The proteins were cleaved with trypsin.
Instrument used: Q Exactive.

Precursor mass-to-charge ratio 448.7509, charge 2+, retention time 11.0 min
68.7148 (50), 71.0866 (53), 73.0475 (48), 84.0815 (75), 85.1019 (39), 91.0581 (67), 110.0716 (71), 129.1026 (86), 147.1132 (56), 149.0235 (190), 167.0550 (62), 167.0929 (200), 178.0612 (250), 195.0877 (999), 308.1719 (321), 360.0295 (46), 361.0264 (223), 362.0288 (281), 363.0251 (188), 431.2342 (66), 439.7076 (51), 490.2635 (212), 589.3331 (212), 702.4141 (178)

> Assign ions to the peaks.
147.1132,y1
490.2635,y5
589.3331,y6
702.4141,y7
195.0877,b2
308.1719,b3
129.1026,y1-H2O
167.0929,a2
84.0815,imm(K-NH3)
110.0716,imm(H)

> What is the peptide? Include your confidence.
GHIVAGNTK
Probability correct: 99%